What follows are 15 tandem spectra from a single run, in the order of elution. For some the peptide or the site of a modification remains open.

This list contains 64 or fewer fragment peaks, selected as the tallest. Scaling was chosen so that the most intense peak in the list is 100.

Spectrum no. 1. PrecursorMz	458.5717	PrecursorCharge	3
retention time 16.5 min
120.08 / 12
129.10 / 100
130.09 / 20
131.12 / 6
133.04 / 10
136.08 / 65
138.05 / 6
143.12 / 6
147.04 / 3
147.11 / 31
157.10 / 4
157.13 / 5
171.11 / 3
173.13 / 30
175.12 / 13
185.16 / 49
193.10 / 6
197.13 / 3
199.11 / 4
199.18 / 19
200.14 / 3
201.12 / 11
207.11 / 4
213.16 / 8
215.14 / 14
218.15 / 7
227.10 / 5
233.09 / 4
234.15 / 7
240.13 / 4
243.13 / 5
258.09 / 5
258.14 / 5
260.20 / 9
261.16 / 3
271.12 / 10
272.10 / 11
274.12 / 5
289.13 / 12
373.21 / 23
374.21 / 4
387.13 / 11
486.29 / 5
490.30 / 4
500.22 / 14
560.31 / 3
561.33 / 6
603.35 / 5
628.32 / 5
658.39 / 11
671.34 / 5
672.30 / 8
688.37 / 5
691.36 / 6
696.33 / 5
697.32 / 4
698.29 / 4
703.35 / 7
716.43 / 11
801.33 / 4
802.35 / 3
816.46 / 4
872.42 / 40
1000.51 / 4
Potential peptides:
1. VIC[Carbamidomethyl]KPC[Carbamidomethyl]ELPEK isolated at M+1 - near certain, 99%
Matched intensity: 44%
Peak identities:
mz,ion
129.10,y1-18
185.16,a2
872.42,y7
147.11,y1
373.21,y3
130.09,y1-17
500.22,internal PC[Carbamidomethyl]EL
387.13,internal PC[Carbamidomethyl]E
133.04,C(cam) immonium
213.16,b2
258.14,y2-18
486.29,y4
628.32,y10-18^2+

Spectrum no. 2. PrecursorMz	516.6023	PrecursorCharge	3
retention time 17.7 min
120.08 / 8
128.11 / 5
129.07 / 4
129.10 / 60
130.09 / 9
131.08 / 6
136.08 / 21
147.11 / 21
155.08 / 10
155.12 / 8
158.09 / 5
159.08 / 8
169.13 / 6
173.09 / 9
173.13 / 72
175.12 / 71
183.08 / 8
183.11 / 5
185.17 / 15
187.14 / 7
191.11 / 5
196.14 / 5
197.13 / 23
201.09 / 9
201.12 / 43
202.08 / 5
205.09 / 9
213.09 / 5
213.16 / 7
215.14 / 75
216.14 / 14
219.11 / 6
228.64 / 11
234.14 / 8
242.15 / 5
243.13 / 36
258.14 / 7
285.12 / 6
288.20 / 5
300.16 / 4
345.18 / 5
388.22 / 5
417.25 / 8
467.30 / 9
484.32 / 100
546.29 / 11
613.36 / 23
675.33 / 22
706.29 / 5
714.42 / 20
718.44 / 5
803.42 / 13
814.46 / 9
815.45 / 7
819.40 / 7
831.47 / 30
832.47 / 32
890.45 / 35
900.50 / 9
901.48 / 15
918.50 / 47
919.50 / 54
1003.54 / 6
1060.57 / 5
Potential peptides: unknown

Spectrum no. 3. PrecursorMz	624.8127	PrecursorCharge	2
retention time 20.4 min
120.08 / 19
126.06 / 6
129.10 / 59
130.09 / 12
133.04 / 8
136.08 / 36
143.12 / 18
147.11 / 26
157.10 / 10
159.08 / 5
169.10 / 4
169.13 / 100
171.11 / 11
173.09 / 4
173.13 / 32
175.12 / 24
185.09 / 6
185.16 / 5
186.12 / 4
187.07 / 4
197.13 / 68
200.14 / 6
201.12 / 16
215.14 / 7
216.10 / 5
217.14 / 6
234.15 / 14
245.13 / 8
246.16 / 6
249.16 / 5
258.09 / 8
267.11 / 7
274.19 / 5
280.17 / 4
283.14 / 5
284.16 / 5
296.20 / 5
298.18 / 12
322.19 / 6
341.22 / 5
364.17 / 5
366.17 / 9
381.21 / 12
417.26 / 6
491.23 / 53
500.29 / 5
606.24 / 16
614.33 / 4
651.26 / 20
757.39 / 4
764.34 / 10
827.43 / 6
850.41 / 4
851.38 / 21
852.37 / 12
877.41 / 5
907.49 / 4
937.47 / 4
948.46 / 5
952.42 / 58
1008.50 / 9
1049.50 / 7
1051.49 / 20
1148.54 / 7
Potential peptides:
1. VPVTSLC[Carbamidomethyl]PC[Carbamidomethyl]SK isolated at M+1 - near certain, 99%
Matched intensity: 62%
Peak identities:
mz,ion
169.13,a2
197.13,b2
129.10,y1-18
952.42,y8
491.23,y4
173.13,internal VT-28
147.11,y1
851.38,y7
1051.49,y9
651.26,y5
201.12,internal VT
234.15,y2
130.09,y1-17
298.18,internal PVT
764.34,y6
258.09,internal C[Carbamidomethyl]P
133.04,C(cam) immonium
1148.54,y10
296.20,b3
280.17,internal PVT-18
757.39,b7

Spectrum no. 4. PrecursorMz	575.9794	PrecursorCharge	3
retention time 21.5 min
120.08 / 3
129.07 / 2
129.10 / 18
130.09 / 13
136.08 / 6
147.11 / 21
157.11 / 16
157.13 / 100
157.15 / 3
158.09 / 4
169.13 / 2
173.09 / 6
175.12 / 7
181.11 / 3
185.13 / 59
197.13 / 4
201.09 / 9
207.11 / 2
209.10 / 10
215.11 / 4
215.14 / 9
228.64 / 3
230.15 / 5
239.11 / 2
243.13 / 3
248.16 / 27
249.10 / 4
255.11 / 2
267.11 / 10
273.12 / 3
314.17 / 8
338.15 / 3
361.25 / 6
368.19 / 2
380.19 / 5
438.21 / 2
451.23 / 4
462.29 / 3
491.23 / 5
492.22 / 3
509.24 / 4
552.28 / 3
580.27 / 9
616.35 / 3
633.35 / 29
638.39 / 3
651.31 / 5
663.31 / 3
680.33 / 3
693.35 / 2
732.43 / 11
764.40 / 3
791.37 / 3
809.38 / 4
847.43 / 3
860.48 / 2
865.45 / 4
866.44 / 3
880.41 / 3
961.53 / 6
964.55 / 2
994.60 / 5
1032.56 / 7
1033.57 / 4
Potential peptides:
1. LAEIEHATQVGGGTLTK isolated at M+1 - near certain, 99%
Matched intensity: 78%
Peak identities:
mz,ion
157.13,a2
185.13,b2
633.35,y7
248.16,y2
147.11,y1
129.10,y1-18
130.09,y1-17
732.43,y8
209.10,internal HA
267.11,internal EH
215.14,internal TL
201.09,internal AE
314.17,b3
1032.56,y11
961.53,y10
173.09,internal AT
361.25,y3
230.15,y2-18
380.19,internal IEH
197.13,internal TL-18
865.45,b8
509.24,internal EIEH
249.10,internal EH-18
451.23,internal IEHA
181.11,internal HA-28
462.29,y4
273.12,internal GGGT
847.43,b8-18
764.40,b7
243.13,internal EI
338.15,internal EHA
438.21,internal HATQ
860.48,y9
693.35,b6
239.11,internal EH-28

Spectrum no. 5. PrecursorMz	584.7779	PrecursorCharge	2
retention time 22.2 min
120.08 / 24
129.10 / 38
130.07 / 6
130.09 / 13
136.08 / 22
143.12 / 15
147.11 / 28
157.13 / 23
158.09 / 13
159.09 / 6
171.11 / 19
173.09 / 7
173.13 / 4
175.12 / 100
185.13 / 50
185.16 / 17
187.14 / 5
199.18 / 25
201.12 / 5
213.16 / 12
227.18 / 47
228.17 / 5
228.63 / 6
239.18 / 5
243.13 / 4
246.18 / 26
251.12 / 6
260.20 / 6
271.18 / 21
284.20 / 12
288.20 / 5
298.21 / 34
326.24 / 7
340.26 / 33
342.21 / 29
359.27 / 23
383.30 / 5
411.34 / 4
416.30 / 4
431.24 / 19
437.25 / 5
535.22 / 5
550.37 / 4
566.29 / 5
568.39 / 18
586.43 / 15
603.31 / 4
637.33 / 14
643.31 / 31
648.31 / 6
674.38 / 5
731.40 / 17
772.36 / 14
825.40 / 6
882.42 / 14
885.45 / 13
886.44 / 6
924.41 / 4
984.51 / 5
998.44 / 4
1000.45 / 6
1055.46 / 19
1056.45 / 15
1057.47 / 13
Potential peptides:
1. IGDGGMAEVYR isolated at M+1 - near certain, 99%
Matched intensity: 22%
Peak identities:
mz,ion
175.12,y1
136.08,Y immonium
171.11,b2
143.12,a2
637.33,y5
882.42,y8
158.09,y1-17
825.40,y7
566.29,y4
437.25,y3

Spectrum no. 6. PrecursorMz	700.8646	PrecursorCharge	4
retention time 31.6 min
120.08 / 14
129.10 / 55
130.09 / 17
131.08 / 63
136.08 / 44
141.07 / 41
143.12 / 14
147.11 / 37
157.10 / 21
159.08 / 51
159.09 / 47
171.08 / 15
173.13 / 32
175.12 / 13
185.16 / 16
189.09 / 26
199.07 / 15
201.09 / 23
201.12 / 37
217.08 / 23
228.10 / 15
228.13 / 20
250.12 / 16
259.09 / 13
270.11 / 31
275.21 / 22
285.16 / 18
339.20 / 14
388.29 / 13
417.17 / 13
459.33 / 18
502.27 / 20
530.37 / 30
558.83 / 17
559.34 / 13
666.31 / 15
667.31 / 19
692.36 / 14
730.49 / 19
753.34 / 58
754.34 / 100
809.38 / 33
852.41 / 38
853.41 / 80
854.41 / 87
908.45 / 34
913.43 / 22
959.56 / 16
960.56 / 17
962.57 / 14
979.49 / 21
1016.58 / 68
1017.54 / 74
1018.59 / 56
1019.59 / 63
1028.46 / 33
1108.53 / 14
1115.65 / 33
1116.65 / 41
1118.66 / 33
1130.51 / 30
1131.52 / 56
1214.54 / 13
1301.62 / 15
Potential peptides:
1. GTEEIAHAVAESEGTSIVGGGDSIAALKK isolated at M+3 - near certain, 99%
Matched intensity: 34%
Peak identities:
mz,ion
1016.58,y11
131.08,a2
129.10,y1-18
159.08,b2
1116.65,y12 M+1
141.07,b2-18
147.11,y1
908.45,b9
809.38,b8
1115.65,y12
270.11,b3-18
530.37,y5
275.21,y2
979.49,b10
730.49,y7
459.33,y4
130.09,y1-17
960.56,y10 M+1
959.56,y10
1108.53,b11
388.29,y3
417.17,b4

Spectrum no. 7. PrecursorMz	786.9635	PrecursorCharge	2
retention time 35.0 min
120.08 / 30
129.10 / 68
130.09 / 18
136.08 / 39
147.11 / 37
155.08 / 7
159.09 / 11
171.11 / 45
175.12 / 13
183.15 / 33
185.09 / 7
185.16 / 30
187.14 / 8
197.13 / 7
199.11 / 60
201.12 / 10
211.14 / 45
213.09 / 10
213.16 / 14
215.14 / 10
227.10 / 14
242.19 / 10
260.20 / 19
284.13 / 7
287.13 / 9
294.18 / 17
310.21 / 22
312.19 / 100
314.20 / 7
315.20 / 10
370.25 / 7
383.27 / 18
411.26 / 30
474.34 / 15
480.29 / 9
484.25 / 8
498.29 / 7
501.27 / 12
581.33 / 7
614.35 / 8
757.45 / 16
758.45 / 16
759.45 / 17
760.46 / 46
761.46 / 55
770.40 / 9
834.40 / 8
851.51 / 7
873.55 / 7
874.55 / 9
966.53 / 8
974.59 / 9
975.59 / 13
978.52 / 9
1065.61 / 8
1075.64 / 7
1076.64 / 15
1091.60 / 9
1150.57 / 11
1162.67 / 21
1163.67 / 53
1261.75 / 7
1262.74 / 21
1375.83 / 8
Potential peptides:
1. TPLVSTTIPADTLIK isolated at M+3 - near certain, 99%
Matched intensity: 48%
Peak identities:
mz,ion
312.19,b3
129.10,y1-18
199.11,b2
760.46,y7 M+3
171.11,a2
147.11,y1
411.26,b4
310.21,internal PLV
260.20,y2
383.27,a4
130.09,y1-17
294.18,b3-18
759.45,y7 M+2
758.45,y7 M+1
757.45,y7
474.34,y4
242.19,y2-18
480.29,b5-18
581.33,b6-18
498.29,b5
284.13,internal PAD

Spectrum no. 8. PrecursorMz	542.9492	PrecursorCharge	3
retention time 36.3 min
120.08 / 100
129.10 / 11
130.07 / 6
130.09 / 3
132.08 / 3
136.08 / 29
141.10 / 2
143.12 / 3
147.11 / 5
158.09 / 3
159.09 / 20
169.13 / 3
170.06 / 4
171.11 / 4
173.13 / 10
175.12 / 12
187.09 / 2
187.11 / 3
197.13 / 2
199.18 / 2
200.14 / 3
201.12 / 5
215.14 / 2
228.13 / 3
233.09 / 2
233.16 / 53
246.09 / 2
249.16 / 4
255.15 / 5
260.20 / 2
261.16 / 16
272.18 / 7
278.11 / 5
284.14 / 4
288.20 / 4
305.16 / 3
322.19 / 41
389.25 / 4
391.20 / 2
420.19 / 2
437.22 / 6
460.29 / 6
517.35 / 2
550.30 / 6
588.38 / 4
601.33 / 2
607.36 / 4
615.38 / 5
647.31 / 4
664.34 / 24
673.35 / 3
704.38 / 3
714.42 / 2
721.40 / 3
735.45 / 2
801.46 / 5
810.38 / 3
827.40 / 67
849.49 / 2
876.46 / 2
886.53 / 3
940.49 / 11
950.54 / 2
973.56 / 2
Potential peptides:
1. WLGGMMTNFATIRK isolated at M+1 - very likely, 90%
Matched intensity: 29%
Peak identities:
mz,ion
120.08,F immonium
159.09,W immonium
129.10,y1-18
272.18,a2
147.11,y1
588.38,y5
200.14,y3-17^2+
228.13,internal LGG
130.09,y1-17
950.54,y8
849.49,y7
246.09,internal GGM
735.45,y6
517.35,y4

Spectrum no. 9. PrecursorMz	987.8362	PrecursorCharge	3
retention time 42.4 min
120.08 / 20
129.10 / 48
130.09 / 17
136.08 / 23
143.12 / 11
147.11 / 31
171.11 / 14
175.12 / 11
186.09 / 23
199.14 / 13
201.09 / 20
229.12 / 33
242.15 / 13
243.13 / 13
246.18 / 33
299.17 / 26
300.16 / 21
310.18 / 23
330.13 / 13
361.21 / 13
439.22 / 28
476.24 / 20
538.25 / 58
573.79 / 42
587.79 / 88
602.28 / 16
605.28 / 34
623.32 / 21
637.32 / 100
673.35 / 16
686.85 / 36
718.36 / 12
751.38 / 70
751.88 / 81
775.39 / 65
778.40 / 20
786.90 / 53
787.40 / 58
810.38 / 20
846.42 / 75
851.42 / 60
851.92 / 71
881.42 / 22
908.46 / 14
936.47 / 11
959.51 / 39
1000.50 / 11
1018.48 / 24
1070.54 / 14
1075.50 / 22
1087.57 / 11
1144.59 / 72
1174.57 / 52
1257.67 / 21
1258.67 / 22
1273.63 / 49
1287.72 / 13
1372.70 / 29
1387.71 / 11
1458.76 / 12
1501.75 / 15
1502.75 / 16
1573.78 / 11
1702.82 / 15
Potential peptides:
1. TELGWNPTKTPFAELVRIM[Oxidation]VEHDMK isolated at M+3 - long shot, 20%
2. TELGWNPTKTPFAELVRIMVEHDM[Oxidation]K isolated at M+3 - long shot, 15%
Peak identities, assuming the first:
mz,ion
637.32,y10^2+
587.79,y9^2+
787.40,b14^2+ M+1
786.90,b14^2+
1174.57,y9
1273.63,y10
129.10,y1-18
686.85,b12^2+
147.11,y1
1372.70,b12
1018.48,y8
881.42,b8-18
300.16,internal ELG
120.08,F immonium
130.09,y1-17

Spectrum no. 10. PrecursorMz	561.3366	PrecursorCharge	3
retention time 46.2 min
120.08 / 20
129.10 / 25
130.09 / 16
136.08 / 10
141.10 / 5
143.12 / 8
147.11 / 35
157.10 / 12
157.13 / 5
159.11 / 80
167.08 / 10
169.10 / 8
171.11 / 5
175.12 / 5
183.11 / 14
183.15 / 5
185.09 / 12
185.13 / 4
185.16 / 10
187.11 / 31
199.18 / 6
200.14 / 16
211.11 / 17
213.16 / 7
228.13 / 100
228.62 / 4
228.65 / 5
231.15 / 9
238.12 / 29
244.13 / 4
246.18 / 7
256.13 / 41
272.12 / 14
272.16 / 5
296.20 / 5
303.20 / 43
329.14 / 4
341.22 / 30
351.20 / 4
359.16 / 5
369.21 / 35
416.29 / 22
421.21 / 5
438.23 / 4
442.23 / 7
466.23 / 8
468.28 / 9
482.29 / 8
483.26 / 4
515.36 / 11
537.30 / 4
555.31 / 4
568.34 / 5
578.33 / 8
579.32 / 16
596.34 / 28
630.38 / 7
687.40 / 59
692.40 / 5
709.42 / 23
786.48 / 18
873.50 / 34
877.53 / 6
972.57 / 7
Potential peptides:
1. LNIPSALVSVGDVIGVK isolated at M+1 - near certain, 99%
Matched intensity: 86%
Peak identities:
mz,ion
228.13,b2
159.11,internal VS-28
687.40,y7
303.20,y3
256.13,internal PSA
147.11,y1
369.21,internal IPSA
873.50,y9
187.11,internal VS
341.22,b3
238.12,internal PSA-18
596.34,b6
129.10,y1-18
709.42,b7
416.29,y4
786.48,y8
211.11,b2-17
130.09,y1-17
579.32,b6-17
200.14,a2
272.12,internal VGD
157.10,internal VG
185.09,internal PS
515.36,y5
185.16,internal LV-28
167.08,internal PS-18
468.28,internal PSALV
169.10,internal VS-18
578.33,b6-18
143.12,internal IG-28
972.57,y10
246.18,y2
630.38,y6
213.16,internal LV
171.11,internal IG
692.40,b7-17
568.34,a6
272.16,internal SAL
359.16,internal SVGD
157.13,internal AL-28
555.31,internal PSALVS
185.13,internal AL
244.13,internal SVG

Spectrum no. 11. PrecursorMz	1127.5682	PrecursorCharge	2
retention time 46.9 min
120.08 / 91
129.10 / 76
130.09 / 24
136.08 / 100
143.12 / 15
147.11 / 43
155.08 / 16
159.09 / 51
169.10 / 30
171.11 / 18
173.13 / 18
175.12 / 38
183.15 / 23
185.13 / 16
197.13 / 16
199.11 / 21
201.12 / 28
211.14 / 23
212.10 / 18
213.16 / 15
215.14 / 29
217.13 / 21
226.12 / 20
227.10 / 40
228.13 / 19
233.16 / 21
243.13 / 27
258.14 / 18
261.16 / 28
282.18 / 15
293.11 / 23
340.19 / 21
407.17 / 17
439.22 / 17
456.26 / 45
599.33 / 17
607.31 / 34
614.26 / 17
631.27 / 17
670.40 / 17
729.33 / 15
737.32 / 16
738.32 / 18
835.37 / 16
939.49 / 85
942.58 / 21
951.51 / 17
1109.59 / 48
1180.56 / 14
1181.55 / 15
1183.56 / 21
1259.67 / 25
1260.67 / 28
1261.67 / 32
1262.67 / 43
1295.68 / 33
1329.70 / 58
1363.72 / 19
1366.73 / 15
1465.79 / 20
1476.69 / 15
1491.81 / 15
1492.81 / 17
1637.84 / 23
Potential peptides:
1. LAPFGMGN[Deamidated]GLWGLPGDITPPSR - very likely, 90%
Matched intensity: 27%
Peak identities:
mz,ion
120.08,F immonium
939.49,y9
159.09,W immonium
1109.59,y11
456.26,y4
175.12,y1
1295.68,y12
1637.84,y16
1465.79,y14
670.40,y6
185.13,b2
282.18,b3

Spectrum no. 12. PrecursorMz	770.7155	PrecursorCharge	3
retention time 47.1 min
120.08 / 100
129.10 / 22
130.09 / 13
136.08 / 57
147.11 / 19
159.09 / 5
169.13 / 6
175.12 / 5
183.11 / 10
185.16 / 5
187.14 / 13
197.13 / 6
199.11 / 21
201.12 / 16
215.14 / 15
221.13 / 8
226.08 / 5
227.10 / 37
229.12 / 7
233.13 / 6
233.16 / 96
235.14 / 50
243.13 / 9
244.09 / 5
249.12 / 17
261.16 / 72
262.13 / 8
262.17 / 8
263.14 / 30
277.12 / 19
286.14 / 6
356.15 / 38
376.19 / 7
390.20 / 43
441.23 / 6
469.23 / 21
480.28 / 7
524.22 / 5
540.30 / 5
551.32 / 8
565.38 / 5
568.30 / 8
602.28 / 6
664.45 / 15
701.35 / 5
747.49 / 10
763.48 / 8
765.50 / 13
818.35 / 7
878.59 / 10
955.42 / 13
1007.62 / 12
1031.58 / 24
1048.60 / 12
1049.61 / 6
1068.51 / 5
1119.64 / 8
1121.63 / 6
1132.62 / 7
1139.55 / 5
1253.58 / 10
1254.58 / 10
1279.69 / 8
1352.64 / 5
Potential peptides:
1. LFEVPEELVNAIHEYTYDK isolated at M+1 - near certain, 99%
Matched intensity: 66%
Peak identities:
mz,ion
120.08,F immonium
233.16,a2
261.16,b2
136.08,Y immonium
390.20,b3
356.15,internal PEE
227.10,internal PE
129.10,y1-18
469.23,internal PEEL
199.11,internal PE-28
147.11,y1
277.12,internal FE
249.12,internal FE-28
201.12,internal EV-28
215.14,internal EL-28
955.42,y7
130.09,y1-17
1254.58,y10 M+1
1253.58,y10
243.13,internal EL
568.30,internal PEELV
229.12,internal EV
818.35,y6
376.19,internal FEV
197.13,internal VP
169.13,internal VP-28
1352.64,y11
1139.55,y9

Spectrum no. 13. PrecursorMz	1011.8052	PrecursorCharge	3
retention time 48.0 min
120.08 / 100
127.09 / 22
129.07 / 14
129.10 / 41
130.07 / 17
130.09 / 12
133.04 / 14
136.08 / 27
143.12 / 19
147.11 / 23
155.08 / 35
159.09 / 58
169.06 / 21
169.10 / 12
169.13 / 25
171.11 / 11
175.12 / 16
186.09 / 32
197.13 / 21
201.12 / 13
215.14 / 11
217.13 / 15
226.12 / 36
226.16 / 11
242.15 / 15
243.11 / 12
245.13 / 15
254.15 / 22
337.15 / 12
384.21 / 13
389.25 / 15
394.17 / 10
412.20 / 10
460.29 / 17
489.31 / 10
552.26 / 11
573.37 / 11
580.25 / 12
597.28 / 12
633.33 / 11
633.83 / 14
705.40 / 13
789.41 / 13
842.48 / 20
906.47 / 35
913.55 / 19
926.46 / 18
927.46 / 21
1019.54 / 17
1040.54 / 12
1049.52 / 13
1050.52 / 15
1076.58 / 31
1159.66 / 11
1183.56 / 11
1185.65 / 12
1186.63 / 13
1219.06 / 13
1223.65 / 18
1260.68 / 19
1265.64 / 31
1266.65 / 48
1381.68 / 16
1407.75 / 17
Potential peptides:
1. GQGPAWANSLFEDFC[Carbamidomethyl]EFGLGM[Oxidation]ELANKK isolated at M+1 - likely, 65%
2. GQGPAWAN[Deamidated]SLFEDFC[Carbamidomethyl]EFGLGM[Oxidation]ELANKK - long shot, 25%
Peak identities, assuming the first:
mz,ion
120.08,F immonium
159.09,W immonium
129.10,y1-18
226.12,internal GPA
906.47,y8
186.09,b2
1076.58,y10
147.11,y1
169.06,b2-17
842.48,y8-64
1223.65,y11
460.29,y4
389.25,y3
133.04,C(cam) immonium
243.11,b3
580.25,b6-17
130.09,y1-17
597.28,b6
573.37,y5
1159.66,y11-64
394.17,b5-17
412.20,internal GPAW

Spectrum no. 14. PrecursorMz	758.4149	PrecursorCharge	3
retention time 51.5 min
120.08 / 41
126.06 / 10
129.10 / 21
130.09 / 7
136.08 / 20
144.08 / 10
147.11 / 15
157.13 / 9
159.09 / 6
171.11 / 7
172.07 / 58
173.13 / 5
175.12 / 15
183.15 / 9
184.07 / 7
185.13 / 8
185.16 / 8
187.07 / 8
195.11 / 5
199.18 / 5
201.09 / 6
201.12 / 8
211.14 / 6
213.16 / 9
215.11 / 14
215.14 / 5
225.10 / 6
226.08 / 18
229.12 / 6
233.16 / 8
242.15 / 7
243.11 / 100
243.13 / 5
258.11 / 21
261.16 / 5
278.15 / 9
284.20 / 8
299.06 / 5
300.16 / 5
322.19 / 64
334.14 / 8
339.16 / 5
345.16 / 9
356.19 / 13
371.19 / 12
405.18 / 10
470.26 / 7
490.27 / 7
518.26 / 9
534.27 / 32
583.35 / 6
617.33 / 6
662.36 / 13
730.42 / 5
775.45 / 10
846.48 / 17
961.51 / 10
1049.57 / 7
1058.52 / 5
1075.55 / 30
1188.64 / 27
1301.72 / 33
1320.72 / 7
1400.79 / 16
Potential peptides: none found

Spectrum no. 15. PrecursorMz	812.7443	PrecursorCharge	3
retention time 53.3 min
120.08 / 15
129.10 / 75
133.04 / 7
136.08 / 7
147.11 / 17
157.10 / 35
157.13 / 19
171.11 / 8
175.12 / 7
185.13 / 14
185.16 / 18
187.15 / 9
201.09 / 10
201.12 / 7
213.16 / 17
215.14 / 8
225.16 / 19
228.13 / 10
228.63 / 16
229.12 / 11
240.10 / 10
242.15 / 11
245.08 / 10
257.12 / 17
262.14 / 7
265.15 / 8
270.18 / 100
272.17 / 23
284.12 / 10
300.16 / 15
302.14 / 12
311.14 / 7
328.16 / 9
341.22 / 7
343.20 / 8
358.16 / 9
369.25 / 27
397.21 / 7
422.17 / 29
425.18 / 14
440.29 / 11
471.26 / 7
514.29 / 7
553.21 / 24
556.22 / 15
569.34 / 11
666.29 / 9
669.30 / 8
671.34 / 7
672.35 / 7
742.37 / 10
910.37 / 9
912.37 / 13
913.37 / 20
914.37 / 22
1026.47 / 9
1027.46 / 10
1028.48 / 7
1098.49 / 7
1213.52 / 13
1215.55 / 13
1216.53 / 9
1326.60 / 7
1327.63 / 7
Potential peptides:
1. GVIVAETLQQALDAVDEIM[Oxidation]C[Carbamidomethyl]DK isolated at M+2 - likely, 70%
Peak identities:
mz,ion
270.18,b3
129.10,a2
157.10,b2
422.17,y3
369.25,b4
147.11,y1
300.16,internal VAE
302.14,internal AET
569.34,b6
440.29,b5
284.12,internal AET-18
328.16,internal QQA
358.16,internal DEI
343.20,internal TLQ
262.14,y2
133.04,C(cam) immonium
471.26,internal TLQQ

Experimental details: Cleaved with trypsin. MS instrument: Q Exactive HF | fragmentation: HCD.